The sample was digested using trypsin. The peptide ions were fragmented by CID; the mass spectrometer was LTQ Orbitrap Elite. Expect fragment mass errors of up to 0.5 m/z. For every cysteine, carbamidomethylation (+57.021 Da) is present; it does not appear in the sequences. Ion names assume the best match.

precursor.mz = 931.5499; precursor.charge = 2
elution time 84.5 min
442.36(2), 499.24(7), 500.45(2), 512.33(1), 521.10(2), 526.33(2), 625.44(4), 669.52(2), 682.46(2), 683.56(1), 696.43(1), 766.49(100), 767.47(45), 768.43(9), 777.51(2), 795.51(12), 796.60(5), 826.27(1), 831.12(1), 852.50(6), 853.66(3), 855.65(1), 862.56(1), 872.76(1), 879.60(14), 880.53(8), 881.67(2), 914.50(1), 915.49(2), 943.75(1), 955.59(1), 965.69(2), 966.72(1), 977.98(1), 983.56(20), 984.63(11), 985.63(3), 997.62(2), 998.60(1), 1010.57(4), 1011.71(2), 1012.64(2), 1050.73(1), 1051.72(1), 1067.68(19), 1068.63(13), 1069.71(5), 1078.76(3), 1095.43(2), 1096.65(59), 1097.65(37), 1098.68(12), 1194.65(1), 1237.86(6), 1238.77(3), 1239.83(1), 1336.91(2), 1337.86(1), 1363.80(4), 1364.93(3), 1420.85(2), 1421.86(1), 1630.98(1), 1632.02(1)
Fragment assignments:
  499.24 y5
  766.49 y7 +PK(+42.01)
  879.60 y8 +L
  1010.57 y9 +M
  1067.68 y10 +G
  1237.86 y11 +K(+42.01)
  1336.91 y12 +V
  625.44 b6
  795.51 b7 +K(+42.01)
  852.50 b8 +G
  983.56 b9 +M
  1096.65 b10 +L
  1363.80 b12 +PK(+42.01)
  682.46 b12++
  1420.85 b13 +G
  1630.98 b15 +PL
  965.69 b9-H2O
  1078.76 b10-H2O
  767.47 y7 isotope
  796.60 b7 isotope
  853.66 b8 isotope
  880.53 y8 isotope
  966.72 b9-H2O isotope
  984.63 b9 isotope
  1011.71 y9 isotope
  1068.63 y10 isotope
  1097.65 b10 isotope
  1238.77 y11 isotope
  1337.86 y12 isotope
  1364.93 b12 isotope
  1421.86 b13 isotope
Top candidate: VIEIAVK(+42.01)GMLPK(+42.01)GPLGR [90%]
Formula: C85H148N22O22S
Calculated mass: 1861.0859 Da
Precursor mass error: -0.4 ppm
Precursor neutral mass: 1861.085 Da
Residues whose order the peaks leave open: V1-A5, P11-K12, P14-L15, G16-R17